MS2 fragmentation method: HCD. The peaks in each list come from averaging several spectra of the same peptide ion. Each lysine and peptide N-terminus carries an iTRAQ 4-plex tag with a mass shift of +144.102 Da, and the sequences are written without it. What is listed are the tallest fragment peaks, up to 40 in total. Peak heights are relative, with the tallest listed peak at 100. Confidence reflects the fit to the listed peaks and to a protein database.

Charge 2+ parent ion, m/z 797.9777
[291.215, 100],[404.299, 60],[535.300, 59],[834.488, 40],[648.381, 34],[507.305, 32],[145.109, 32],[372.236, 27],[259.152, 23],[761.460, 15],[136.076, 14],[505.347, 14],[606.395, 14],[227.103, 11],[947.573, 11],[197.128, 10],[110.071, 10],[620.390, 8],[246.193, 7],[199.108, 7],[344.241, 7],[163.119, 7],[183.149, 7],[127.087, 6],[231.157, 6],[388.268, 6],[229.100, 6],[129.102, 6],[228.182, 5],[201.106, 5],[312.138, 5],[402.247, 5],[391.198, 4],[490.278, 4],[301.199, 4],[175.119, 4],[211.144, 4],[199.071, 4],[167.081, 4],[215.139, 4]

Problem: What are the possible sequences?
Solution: NLYILPMTTIK [0.99]

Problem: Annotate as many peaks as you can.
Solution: immonium Y = 136.076; cleaved tag = 145.109; internal-LP-CO = 183.149; internal-TI-H2O = 197.128; internal-PM-CO = 201.106; internal-LP = 211.144; internal-TI = 215.139; internal-PM = 229.100; a1 = 231.157; b1 = 259.152; y1 = 291.215; a2 = 344.241; b2 = 372.236; y2 = 404.299; y3 = 505.347; a3 = 507.305; b3 = 535.300; y4 = 606.395; a4 = 620.390; b4 = 648.381; y6 = 834.488; y7 = 947.573

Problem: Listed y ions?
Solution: y1, y2, y3, y4, y6 and y7.

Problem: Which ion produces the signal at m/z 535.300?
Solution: The peak at m/z 535.300 belongs to b3, i.e. the first 3 residues (NLY), charge 1+.